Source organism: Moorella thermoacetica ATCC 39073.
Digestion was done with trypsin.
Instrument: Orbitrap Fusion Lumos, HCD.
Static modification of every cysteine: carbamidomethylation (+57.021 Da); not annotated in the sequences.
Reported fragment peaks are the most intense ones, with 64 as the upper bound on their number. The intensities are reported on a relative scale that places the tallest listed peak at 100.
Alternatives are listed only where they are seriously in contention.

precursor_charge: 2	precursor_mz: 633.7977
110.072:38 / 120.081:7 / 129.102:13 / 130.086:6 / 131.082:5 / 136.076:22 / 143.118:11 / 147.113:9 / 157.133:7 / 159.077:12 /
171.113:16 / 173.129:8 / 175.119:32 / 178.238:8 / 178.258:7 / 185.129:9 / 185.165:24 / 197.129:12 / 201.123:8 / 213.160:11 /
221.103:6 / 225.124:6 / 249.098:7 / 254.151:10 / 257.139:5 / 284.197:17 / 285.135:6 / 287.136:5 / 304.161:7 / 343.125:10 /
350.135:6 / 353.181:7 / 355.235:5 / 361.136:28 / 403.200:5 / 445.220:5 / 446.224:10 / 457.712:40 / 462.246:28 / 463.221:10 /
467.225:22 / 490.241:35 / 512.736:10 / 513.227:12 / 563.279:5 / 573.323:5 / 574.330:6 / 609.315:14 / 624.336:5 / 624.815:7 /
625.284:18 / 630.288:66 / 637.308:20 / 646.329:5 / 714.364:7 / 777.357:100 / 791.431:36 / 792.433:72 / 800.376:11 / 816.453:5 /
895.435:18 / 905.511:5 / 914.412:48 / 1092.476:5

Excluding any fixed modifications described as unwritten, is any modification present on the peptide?
Reportable modification: yes; cyclisation to pyroglutamate on the N-terminus.

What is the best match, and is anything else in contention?
* [Gln->pyro-Glu]-QLQHFYYER - very high

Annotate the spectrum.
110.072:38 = immonium H / 120.081:7 = immonium F / 129.102:13 = ? / 130.086:6 = ? / 131.082:5 = ? / 136.076:22 = immonium Y / 143.118:11 = ? / 147.113:9 = ? / 157.133:7 = ? / 159.077:12 = ? /
171.113:16 = ? / 173.129:8 = ? / 175.119:32 = y1 / 178.238:8 = ? / 178.258:7 = ? / 185.129:9 = ? / 185.165:24 = ? / 197.129:12 = a2 / 201.123:8 = ? / 213.160:11 = ? /
221.103:6 = ? / 225.124:6 = b2 / 249.098:7 = ? / 254.151:10 = ? / 257.139:5 = int(HF-CO) / 284.197:17 = ? / 285.135:6 = int(HF) / 287.136:5 = y2-NH3 / 304.161:7 = y2 / 343.125:10 = ? /
350.135:6 = ? / 353.181:7 = b3 / 355.235:5 = ? / 361.136:28 = ? / 403.200:5 = ? / 445.220:5 = ? / 446.224:10 = ? / 457.712:40 = y6++ / 462.246:28 = a4 / 463.221:10 = ? /
467.225:22 = y3 / 490.241:35 = b4 / 512.736:10 = y7-H2O++ / 513.227:12 = y7-NH3++ / 563.279:5 = ? / 573.323:5 = ? / 574.330:6 = ? / 609.315:14 = a5 / 624.336:5 = ? / 624.815:7 = ? /
625.284:18 = precursor-NH3++ / 630.288:66 = y4 / 637.308:20 = b5 / 646.329:5 = ? / 714.364:7 = ? / 777.357:100 = y5 / 791.431:36 = ? / 792.433:72 = ? / 800.376:11 = b6 / 816.453:5 = ? /
895.435:18 = ? / 905.511:5 = ? / 914.412:48 = y6 / 1092.476:5 = b8

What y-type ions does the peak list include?
y1, y2, y3, y4, y5 and y6.